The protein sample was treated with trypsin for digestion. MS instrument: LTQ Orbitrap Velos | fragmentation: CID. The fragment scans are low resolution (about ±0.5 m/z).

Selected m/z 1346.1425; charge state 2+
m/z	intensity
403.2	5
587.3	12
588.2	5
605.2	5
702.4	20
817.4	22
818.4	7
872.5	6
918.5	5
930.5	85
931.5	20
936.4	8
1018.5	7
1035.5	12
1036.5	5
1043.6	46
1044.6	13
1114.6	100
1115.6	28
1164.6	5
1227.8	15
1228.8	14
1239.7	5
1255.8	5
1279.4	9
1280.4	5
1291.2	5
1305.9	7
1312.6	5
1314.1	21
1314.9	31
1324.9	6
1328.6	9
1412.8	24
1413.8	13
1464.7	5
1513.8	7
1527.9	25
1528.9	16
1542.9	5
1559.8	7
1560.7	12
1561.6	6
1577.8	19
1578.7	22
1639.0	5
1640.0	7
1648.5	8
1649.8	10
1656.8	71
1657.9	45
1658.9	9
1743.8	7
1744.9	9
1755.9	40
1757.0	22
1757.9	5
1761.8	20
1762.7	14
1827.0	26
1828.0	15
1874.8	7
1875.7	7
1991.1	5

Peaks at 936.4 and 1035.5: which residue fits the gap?
The match is valine (V): gap 99.1, residue mass 99.1.

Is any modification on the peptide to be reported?
Yes. Modification entry: oxidation on M5.

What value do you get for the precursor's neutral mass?
Neutral mass: 2690.270 Da; formula: (m/z − 1.00728) × 2.

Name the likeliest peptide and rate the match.
1. VDENM[+15.9949]PYAVEDANIAILDDALEVR [firm, 99%]

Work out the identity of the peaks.
y3 = 403.2 | y6 = 702.4 | y7 = 817.4 | y8 = 930.5 | y9 = 1043.6 | y10 = 1114.6 | y11 = 1227.8 | y13 = 1412.8 | y14 = 1527.9 | y15 = 1656.8 | y16 = 1755.9 | y17 = 1827.0 | b5 = 605.2 | b8 = 936.4 | b9 = 1035.5 | b10 = 1164.6 | b11 = 1279.4 | b13 = 1464.7 | b14 = 1577.8 | b16 = 1761.8 | b17 = 1874.8 | y12-NH3 = 1324.9 | y15-H2O = 1639.0 | y15-NH3 = 1640.0 | b5-H2O = 587.3 | b8-H2O = 918.5 | b9-NH3 = 1018.5 | b14-H2O = 1559.8 | b14-NH3 = 1560.7 | b16-H2O = 1743.8 | b16-NH3 = 1744.9 | y7 13C = 818.4 | y8 13C = 931.5 | b9 13C = 1036.5 | y9 13C = 1044.6 | y10 13C = 1115.6 | y11 13C = 1228.8 | b11 13C = 1280.4 | y13 13C = 1413.8 | y14 13C = 1528.9 | b14-NH3 13C = 1561.6 | b14 13C = 1578.7 | y15 13C = 1657.9 | y16 13C = 1757.0 | b16 13C = 1762.7 | y17 13C = 1828.0 | b17 13C = 1875.7

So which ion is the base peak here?
m/z 1114.6, ion y10, the last 10 residues (AILDDALEVR), charge 1+.

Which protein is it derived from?
Thermosome subunit 1 (cct1, O30561), residues 224 to 247.

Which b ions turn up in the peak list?
b5, b8, b9, b10, b11, b13, b14, b16 and b17.

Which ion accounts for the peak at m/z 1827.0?
m/z 1827.0 is labelled y17, which refers to the last 17 residues (AVEDANIAILDDALEVR), charge 1+.